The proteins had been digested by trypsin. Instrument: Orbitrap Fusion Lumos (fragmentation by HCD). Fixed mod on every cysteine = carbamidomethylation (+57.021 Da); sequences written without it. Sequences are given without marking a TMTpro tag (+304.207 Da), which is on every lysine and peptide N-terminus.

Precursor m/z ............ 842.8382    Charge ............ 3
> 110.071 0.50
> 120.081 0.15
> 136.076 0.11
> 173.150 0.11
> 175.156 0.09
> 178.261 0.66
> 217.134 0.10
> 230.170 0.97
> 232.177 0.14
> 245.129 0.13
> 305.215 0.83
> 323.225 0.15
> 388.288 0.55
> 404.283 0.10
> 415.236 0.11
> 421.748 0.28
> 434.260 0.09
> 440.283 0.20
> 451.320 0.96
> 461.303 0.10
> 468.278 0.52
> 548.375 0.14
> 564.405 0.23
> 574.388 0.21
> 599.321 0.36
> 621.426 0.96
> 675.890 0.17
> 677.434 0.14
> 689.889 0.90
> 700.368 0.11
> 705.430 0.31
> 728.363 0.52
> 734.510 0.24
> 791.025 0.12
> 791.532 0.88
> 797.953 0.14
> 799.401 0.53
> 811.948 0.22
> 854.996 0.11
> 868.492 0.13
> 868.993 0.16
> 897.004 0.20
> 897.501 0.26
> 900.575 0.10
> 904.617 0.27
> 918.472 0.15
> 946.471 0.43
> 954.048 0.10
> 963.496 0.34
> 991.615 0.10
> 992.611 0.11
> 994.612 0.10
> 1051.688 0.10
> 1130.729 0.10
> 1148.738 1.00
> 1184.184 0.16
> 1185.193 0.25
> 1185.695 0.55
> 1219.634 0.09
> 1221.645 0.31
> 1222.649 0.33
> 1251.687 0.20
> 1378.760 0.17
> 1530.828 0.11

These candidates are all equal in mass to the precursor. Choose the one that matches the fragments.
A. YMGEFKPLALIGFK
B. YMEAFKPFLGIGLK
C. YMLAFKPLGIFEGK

Choice B (YMEAFKPFLGIGLK).

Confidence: 0.99
Marked peaks: imm(F) at 120.081; imm(Y) at 136.076; internal-PF-CO at 217.134; internal-PF at 245.129; tag ion at 305.215; internal-PFLG at 415.236; a1 at 440.283; y1 at 451.320; b1 at 468.278; y2 at 564.405; b2 at 599.321; y3 at 621.426; internal-FKP at 677.434; b6 2+ at 689.889; a3 at 700.368; b3 at 728.363; y4 at 734.510; y9 2+ at 791.025; y5 at 791.532; b4 at 799.401; b8 2+ at 811.948; b9 2+ at 868.492; b9 2+ isotope at 868.993; b10 2+ at 897.004; b10 2+ isotope at 897.501; y6 at 904.617; a5 at 918.472; b5 at 946.471; y7 at 1051.688; y8 at 1148.738; b6 at 1378.760